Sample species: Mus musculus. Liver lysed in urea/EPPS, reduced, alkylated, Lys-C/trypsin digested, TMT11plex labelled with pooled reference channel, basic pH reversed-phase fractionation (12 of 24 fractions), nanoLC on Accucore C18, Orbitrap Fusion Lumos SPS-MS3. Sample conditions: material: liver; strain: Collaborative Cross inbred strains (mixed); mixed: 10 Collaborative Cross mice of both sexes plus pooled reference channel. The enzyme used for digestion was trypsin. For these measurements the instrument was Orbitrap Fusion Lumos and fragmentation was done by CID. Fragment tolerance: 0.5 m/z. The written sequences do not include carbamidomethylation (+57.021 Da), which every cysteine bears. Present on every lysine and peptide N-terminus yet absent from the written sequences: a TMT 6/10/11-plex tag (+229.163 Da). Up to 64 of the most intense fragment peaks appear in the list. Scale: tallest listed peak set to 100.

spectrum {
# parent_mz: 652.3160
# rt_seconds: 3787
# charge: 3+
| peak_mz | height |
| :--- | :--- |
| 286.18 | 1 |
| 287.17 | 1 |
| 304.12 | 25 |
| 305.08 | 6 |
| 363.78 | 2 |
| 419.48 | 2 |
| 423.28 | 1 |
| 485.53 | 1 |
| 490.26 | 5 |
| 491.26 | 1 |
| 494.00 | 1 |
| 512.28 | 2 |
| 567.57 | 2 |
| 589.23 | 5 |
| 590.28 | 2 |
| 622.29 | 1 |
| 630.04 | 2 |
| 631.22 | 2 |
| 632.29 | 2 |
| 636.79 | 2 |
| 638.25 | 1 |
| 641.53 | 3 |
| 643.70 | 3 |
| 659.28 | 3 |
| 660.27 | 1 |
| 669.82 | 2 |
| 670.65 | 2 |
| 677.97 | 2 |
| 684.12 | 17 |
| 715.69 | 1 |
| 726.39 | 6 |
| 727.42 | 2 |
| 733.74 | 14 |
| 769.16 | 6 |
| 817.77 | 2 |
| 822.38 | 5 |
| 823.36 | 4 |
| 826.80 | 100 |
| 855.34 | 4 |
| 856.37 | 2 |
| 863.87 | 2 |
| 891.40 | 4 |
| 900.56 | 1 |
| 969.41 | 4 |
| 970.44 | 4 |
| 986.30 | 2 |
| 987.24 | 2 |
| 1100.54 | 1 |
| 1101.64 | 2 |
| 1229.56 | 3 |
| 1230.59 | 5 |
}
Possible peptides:
1. PGGAFYFMEHVADER, 0.99
Mods: only the fixed ones | Elemental formula: C86[13C]4H128N21[15N]O25S | Theoretical neutral mass: 1953.9246 Da | Bond coverage: 9 of 14 | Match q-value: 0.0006 | From protein: UbiE1 (Tmt1a, Q1XG79) | Residues: 166-180 | Taxon: Mus musculus | Observed mass: 1953.926 Da | Order not fixed by the main ion series: P1-F5, A12-D13
Peak assignments:
m/z 304.12: y(2)
m/z 363.78: y(6)²⁺
m/z 490.26: y(4)
m/z 491.26: y(4) 13C
m/z 589.23: y(5)
m/z 590.28: y(5) 13C
m/z 659.28: b(5)
m/z 660.27: b(5) 13C
m/z 684.12: b(10)²⁺
m/z 726.39: y(6)
m/z 727.42: y(6) 13C
m/z 733.74: b(11)²⁺
m/z 822.38: b(6)
m/z 826.80: b(13)²⁺
m/z 855.34: y(7)
m/z 856.37: y(7) 13C
m/z 891.40: b(14)²⁺
m/z 969.41: b(7)
m/z 1100.54: b(8)
m/z 1229.56: b(9)